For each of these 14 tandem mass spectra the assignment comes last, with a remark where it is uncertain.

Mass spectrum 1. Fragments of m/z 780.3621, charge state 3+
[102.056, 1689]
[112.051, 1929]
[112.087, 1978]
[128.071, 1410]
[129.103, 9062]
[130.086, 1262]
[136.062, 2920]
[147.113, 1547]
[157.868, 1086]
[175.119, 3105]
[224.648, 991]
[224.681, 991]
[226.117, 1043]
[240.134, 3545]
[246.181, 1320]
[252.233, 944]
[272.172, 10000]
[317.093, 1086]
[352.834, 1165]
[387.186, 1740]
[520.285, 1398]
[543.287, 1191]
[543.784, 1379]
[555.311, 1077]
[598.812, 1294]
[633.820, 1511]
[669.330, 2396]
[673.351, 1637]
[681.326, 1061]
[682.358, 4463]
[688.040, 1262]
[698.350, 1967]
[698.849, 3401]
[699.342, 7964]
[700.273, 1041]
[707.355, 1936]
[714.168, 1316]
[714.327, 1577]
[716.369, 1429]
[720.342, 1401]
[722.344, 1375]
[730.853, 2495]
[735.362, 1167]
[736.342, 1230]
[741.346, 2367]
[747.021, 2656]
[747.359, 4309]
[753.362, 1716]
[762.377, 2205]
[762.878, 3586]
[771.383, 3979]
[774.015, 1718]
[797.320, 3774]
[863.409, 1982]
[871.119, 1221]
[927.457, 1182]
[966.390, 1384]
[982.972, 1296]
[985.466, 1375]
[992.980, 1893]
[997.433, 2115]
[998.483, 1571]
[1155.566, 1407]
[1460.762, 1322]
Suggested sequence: not identified

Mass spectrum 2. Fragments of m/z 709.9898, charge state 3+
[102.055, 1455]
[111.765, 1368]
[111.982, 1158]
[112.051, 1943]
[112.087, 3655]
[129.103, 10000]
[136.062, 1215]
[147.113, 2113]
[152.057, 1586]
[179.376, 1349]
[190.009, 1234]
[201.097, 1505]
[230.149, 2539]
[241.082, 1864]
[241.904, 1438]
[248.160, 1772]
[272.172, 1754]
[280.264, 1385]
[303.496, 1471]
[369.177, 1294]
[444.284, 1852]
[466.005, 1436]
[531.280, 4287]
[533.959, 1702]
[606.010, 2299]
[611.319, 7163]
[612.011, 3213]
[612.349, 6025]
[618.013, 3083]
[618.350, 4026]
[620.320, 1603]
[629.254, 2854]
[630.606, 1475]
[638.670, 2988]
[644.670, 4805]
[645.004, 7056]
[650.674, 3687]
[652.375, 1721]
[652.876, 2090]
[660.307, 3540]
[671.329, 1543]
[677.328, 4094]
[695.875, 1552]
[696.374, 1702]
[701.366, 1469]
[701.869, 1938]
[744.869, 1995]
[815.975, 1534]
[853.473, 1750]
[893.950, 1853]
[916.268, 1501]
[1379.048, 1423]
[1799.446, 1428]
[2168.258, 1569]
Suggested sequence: no confident match

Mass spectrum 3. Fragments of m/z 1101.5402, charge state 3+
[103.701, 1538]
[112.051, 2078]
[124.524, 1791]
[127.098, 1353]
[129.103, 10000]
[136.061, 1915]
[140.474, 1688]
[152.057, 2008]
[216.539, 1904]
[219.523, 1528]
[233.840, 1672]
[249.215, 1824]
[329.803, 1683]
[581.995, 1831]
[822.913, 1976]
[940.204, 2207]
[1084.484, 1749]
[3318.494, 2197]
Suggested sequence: unknown

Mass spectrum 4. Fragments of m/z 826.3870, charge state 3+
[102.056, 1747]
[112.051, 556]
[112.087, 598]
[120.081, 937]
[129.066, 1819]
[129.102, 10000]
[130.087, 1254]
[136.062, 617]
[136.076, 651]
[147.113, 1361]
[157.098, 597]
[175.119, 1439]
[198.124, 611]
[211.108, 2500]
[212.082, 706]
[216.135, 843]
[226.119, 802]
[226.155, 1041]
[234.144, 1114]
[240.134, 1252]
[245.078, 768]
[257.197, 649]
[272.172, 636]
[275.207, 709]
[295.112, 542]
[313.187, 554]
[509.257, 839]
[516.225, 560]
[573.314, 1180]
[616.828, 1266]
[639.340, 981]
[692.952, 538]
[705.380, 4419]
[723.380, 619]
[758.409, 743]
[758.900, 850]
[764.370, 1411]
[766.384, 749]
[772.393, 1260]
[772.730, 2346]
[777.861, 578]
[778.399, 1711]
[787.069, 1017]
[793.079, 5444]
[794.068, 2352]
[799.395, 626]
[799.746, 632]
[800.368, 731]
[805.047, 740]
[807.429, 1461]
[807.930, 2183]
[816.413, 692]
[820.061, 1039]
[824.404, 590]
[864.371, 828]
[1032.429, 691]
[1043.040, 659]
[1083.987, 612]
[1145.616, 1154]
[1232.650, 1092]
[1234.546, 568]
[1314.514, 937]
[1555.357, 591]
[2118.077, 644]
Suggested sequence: unassigned

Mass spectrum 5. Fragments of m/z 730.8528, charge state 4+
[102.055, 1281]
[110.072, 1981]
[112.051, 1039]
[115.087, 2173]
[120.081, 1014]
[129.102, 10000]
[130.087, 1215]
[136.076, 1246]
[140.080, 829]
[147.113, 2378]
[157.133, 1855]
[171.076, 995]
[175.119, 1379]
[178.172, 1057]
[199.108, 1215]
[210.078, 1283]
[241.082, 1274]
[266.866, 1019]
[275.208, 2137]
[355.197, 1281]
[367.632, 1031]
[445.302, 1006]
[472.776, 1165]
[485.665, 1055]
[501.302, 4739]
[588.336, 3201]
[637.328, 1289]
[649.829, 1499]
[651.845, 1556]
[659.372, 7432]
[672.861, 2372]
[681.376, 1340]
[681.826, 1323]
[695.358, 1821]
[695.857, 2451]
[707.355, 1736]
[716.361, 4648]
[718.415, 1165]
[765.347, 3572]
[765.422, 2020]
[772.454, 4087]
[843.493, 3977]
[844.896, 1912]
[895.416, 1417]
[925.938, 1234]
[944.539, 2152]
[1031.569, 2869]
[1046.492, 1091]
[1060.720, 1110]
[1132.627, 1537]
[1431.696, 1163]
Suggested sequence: no confident match

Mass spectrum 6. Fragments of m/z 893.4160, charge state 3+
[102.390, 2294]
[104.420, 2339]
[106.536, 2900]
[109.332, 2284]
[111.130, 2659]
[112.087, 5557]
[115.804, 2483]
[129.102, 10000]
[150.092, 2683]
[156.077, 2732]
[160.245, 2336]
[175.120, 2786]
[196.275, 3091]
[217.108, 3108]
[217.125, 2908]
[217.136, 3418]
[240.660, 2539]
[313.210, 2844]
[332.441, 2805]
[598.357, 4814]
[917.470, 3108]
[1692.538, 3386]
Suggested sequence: not identified

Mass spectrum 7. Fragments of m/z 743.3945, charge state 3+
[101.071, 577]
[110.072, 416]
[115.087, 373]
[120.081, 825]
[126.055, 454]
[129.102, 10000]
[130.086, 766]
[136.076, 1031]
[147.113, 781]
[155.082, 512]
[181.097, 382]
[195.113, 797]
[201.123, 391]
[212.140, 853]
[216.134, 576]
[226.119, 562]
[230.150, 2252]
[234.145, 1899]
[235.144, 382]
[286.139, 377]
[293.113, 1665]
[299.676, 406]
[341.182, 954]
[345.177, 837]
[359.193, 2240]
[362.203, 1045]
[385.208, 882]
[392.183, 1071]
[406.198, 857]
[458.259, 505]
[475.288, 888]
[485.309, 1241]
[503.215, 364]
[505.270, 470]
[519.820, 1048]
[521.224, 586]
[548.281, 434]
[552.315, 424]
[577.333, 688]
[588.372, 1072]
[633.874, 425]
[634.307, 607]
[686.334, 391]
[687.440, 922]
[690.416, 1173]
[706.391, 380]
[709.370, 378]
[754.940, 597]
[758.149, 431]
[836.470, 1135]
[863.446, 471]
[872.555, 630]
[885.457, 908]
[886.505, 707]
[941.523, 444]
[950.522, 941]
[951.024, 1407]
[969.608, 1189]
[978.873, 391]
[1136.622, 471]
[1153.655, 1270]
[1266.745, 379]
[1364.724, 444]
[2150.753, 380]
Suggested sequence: no reliable match

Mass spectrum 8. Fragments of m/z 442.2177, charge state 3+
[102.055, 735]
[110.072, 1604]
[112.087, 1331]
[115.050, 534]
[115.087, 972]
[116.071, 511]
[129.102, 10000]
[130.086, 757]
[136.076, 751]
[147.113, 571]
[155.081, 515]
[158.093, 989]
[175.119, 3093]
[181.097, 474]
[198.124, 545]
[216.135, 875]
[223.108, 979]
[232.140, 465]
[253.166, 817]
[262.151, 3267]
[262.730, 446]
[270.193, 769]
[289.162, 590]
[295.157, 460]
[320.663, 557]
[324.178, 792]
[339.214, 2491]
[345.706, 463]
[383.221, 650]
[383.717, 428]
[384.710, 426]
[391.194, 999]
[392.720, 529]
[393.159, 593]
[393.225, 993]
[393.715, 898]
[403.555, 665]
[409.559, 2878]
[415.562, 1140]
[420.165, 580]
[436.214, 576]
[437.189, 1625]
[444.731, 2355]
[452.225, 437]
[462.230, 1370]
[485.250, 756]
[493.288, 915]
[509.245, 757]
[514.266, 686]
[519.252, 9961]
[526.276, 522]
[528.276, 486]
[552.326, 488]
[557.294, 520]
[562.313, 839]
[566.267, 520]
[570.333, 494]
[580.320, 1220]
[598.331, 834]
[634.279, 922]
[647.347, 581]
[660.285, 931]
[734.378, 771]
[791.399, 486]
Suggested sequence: LRS(ph)PGSKGAESR, confident, 99%
Assigned peaks: y_1 +R = 175.119 | y_2 +S = 262.151 | y_3 +E = 391.194 | y_4 +A = 462.230 | y_5 +G = 519.252 | y_6 +K = 647.347 | y_6^2 = 324.178 | y_7 +S = 734.378 | y_8 +G = 791.399 | y_9^2 +P = 444.731 | b_2 +LR = 270.193 | b_3 +S(ph) = 437.189 | y_1-NH3 = 158.093 | y_4-NH3^2 = 223.108 | y_11-H3PO4^2 = 557.294 | b_2-NH3 = 253.166 | b_3-H3PO4 = 339.214 | b_3-NH3 = 420.165 | b_5-H3PO4 = 493.288 | b_6-H3PO4 = 580.320 | b_6-H2O = 660.285 | b_8-H3PO4^2 = 383.221 | parent-H3PO4^3 = 409.559 | parent-H2O^3 = 436.214 | internal PG = 155.081 | internal SK-H2O = 198.124 | internal SK = 216.135 | E immonium = 102.055 | R-NH3 immonium = 112.087 | b_8-H3PO4^2 isotope = 383.717

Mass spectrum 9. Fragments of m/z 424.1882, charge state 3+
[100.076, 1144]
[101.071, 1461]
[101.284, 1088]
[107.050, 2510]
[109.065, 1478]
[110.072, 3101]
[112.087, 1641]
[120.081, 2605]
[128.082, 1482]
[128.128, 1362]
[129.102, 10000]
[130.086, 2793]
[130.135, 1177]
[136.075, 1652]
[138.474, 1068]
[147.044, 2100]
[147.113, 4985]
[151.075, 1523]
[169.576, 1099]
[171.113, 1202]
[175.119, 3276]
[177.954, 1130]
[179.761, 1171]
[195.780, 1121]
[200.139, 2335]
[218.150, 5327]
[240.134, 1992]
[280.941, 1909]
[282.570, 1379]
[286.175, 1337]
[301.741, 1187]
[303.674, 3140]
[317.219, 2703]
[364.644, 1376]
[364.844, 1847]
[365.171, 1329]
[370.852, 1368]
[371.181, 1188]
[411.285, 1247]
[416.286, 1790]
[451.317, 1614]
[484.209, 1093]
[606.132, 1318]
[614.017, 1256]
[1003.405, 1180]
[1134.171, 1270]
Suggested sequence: unidentified

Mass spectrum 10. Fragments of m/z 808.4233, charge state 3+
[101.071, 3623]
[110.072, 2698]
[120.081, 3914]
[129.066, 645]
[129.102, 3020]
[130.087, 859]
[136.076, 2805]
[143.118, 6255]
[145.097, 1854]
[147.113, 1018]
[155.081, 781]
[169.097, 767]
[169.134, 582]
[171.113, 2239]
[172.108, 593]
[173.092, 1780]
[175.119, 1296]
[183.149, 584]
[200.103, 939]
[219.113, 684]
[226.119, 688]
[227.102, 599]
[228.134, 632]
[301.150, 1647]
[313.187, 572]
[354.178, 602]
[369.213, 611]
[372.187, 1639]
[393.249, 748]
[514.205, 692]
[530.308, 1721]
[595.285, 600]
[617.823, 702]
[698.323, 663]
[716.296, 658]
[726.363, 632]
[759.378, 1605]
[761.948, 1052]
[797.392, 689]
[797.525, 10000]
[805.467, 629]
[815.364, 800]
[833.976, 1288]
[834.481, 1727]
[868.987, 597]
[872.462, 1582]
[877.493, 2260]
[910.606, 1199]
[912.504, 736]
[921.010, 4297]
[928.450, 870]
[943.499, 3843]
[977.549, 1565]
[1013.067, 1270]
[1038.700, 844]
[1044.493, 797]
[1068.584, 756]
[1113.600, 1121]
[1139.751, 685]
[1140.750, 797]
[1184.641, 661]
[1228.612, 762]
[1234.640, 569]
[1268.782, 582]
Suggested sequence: TAQALSSGSGS(ph)QETKIPISLVLR, likely, 75% / TAQALSSGS(ph)GSQETKIPISLVLR, unlikely, 20%
Assigned peaks, taking the likeliest candidate: y_1 +R = 175.119 | y_7 = 797.525 | y_8 +I = 910.606 | y_9 +K = 1038.700 | y_10 +T = 1139.751 | y_11 +E = 1268.782 | b_2 +TA = 173.092 | b_3 +Q = 301.150 | b_4 +A = 372.187 | y_14-H3PO4^2 = 761.948 | y_15-H3PO4^2 = 805.467 | y_16-H3PO4^2 = 833.976 | y_17-H3PO4^2 = 877.493 | y_18-H3PO4^2 = 921.010 | y_19-H3PO4^2 = 977.549 | y_20-H3PO4^2 = 1013.067 | b_2-H2O = 155.081 | b_4-H2O = 354.178 | a_2 = 145.097 | internal QAL = 313.187 | Q immonium = 101.071 | y_16-H3PO4^2 isotope = 834.481 | y_10 isotope = 1140.750

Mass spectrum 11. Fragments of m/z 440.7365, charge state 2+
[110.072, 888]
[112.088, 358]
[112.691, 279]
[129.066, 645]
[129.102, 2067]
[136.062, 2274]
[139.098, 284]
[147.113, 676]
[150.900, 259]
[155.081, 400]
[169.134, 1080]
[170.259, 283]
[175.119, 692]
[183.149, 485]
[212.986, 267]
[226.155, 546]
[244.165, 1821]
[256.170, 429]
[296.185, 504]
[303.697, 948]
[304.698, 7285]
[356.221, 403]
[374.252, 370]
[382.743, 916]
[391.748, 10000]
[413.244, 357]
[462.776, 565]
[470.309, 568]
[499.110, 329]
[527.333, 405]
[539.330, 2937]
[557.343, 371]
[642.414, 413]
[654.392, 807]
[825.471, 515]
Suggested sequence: none found

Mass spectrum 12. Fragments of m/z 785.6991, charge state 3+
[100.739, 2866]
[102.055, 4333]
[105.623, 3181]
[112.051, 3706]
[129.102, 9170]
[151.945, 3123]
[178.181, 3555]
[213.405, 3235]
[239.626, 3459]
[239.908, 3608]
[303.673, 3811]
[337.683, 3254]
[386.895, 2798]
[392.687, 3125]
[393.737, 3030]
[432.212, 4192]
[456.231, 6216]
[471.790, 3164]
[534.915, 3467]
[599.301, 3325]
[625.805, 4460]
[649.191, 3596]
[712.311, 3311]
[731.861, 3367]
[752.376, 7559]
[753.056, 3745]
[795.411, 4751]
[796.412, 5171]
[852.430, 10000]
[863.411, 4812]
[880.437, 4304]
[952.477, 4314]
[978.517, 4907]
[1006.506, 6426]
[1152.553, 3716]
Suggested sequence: unknown

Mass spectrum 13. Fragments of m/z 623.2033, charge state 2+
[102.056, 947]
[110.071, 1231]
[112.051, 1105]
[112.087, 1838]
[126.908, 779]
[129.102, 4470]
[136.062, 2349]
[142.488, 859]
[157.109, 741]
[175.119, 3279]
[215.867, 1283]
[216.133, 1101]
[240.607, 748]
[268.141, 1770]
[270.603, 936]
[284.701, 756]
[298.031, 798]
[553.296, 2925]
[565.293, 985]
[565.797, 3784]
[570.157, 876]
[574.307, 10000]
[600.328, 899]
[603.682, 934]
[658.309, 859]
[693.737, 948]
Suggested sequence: unknown

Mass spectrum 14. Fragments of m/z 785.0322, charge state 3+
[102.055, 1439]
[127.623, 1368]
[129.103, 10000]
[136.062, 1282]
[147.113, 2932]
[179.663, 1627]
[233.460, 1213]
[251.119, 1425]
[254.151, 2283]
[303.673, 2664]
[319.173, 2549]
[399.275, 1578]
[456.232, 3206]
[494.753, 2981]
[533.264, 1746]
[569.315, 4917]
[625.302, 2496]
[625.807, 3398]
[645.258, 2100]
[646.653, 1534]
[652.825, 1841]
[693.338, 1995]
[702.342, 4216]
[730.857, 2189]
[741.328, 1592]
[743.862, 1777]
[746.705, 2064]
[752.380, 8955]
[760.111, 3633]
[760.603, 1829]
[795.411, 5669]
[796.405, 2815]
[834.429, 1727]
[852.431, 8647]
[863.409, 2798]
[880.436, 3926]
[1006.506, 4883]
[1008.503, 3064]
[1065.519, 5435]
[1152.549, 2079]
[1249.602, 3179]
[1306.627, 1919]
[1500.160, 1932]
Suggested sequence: no reliable match

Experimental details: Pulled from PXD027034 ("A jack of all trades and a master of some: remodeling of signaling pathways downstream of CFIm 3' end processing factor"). This sample is of Homo sapiens origin. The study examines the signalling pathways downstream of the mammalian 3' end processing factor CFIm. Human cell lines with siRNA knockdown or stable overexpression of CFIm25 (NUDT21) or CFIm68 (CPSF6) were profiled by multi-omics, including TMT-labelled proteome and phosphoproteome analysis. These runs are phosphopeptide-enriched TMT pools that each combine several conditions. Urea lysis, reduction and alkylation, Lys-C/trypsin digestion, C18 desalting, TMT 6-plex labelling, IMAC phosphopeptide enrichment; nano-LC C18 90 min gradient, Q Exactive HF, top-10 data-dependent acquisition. Spectra were acquired on Q Exactive HF.